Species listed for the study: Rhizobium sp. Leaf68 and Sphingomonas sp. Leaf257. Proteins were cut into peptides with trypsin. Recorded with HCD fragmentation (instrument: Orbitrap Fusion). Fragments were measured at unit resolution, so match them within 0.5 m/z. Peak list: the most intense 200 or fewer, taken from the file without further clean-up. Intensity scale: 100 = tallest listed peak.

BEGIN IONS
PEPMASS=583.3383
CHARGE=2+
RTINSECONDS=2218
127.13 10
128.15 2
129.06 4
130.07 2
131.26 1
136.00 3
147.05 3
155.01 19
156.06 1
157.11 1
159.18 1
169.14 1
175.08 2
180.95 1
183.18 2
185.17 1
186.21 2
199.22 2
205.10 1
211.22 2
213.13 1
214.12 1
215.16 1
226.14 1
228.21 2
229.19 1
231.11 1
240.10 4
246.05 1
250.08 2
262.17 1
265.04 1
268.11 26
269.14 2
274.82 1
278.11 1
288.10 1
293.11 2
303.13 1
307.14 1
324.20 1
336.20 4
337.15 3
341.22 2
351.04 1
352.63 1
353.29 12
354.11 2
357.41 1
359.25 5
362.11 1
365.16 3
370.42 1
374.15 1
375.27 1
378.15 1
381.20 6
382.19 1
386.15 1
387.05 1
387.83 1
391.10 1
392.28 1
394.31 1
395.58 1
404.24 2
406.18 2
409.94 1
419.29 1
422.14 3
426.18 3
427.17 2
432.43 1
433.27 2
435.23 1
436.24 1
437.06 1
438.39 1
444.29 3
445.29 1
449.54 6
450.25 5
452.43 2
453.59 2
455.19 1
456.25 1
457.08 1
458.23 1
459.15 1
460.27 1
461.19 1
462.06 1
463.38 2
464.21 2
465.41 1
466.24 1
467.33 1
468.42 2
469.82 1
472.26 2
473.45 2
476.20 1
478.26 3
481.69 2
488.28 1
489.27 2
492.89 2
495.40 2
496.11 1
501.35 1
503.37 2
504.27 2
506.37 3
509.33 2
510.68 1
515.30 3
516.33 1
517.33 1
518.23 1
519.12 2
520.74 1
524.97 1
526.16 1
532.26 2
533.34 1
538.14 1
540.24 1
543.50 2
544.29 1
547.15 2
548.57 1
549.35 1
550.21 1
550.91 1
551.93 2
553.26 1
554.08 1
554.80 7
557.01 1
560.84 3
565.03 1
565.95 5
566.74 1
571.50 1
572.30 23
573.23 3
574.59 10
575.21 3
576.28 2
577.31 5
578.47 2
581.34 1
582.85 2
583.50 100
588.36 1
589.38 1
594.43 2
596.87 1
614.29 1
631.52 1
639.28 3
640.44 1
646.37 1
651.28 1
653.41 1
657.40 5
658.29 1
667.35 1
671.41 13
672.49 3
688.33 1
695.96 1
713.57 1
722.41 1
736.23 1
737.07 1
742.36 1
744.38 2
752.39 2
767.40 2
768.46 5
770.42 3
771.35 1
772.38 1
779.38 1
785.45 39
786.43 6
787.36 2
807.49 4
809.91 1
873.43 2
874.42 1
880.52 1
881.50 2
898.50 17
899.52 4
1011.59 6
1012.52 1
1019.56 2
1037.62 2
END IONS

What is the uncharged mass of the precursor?
By the relation M = (m/z − 1.00728) × 2, M is 1164.662 Da.

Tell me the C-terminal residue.
Lysine, symbol K.

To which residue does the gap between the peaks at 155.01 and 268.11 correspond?
Measured gap 113.10 versus residue mass 113.08: a match to leucine or isoleucine (L/I).

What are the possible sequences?
- GPLLNVGRPDK - 99%

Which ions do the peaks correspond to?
[(785.45, "y7"), (268.11, "b3"), (572.30, "y5"), (155.01, "b2"), (898.50, "y8"), (671.41, "y6"), (353.29, "a4"), (127.13, "a2"), (574.59, "precursor-H2O²⁺"), (554.80, "y10²⁺"), (1011.59, "y9"), (786.43, "y7 iso1"), (381.20, "b4"), (450.25, "y8²⁺"), (359.25, "y3"), (577.31, "b6-NH3"), (768.46, "y7-NH3"), (336.20, "y6²⁺"), (129.06, "y1-H2O"), (899.52, "y8 iso1"), (240.10, "a3"), (807.49, "b8"), (672.49, "y6 iso1"), (478.26, "b5-NH3"), (147.05, "y1"), (515.30, "y4"), (573.23, "y5 iso1"), (1019.56, "b10"), (594.43, "b6"), (578.47, "b6-NH3 iso1"), (1012.52, "y9 iso1"), (382.19, "b4 iso1"), (262.17, "y2"), (516.33, "y4 iso1"), (880.52, "y8-H2O"), (653.41, "y6-H2O")]

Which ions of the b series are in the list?
b2, b3, b4, b6, b8 and b10.

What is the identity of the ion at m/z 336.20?
The peak at m/z 336.20 belongs to y6²⁺, i.e. the last 6 residues (VGRPDK), charge 2+.

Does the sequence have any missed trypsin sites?
Zero missed sites.

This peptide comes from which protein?
Helix-turn-helix domain-containing protein (HLV41_10435, A0A7Y7QW11, Sphingomonas sanguinis), residues 223 to 233; the same sequence is also encoded elsewhere (other genes: 5).